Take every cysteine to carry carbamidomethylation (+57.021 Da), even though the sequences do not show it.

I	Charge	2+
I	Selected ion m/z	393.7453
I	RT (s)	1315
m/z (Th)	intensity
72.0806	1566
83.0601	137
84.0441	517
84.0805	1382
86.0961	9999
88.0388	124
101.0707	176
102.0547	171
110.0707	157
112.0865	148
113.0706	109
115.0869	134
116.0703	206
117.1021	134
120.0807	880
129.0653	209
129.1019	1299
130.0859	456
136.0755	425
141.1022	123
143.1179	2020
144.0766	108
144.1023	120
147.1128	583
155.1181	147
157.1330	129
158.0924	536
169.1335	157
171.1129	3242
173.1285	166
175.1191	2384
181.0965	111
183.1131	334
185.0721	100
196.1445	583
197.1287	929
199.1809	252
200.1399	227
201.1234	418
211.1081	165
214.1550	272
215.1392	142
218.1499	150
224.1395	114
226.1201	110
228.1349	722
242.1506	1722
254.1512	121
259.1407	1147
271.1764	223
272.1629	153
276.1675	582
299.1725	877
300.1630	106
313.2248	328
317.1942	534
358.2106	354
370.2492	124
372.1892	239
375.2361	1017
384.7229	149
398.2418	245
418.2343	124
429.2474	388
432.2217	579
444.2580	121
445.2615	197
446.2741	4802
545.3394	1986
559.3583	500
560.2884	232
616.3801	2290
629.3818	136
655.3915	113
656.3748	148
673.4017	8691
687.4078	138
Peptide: IGAVAVTR
Chance of being right: 0.99
Next best: none
Molecular formula: C34H63N11O10
Calculated monoisotopic mass: 785.4759 Da
Mass error: +0.1 ppm
Share of listed intensity explained: 77%
Bonds covered: 7 of 7
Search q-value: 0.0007
Source protein: Outer envelope pore protein 16 (KIW84_057846, A0A9D4X498)
Protein positions: 36-43
Species: Pisum sativum
Precursor neutral mass: 785.476 Da
Stretches of unproven order: none
Fragment matches: imm(V) 72.0806; imm(L/I) 86.0961; int GA-CO 101.0707; imm(R-NH3) 112.0865; int GA 129.0653; a2+ 143.1179; y1-NH3+ 158.0924; b2+ 171.1129; int VT-CO 173.1285; y1+ 175.1191; int VT-H2O 183.1131; int VT 201.1234; a3+ 214.1550; b3-H2O+ 224.1395; int GAV 228.1349; b3+ 242.1506; int AVT-H2O 254.1512; y2-NH3+ 259.1407; int AVT 272.1629; y2+ 276.1675; int GAVA 299.1725; y3-NH3+ 358.2106; y3+ 375.2361; y4-NH3+ 429.2474; y4+ 446.2741; y5+ 545.3394; y6+ 616.3801; y7-H2O+ 655.3915; y7-NH3+ 656.3748; y7+ 673.4017

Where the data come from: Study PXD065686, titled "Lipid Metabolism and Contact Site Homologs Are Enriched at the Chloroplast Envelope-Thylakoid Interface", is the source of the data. Source species: Lathyrus oleraceus. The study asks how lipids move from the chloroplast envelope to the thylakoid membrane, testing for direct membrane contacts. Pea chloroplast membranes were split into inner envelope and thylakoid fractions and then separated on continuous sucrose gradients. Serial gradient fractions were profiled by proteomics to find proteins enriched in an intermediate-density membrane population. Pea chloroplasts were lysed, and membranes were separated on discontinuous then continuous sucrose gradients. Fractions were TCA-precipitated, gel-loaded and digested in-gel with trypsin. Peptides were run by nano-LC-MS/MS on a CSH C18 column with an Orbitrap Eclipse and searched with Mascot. Sample conditions: material: chloroplast membrane fraction; extract: sucrose gradient membrane fraction, in-gel tryptic digest. Digestion: trypsin. The instrument was Orbitrap Eclipse.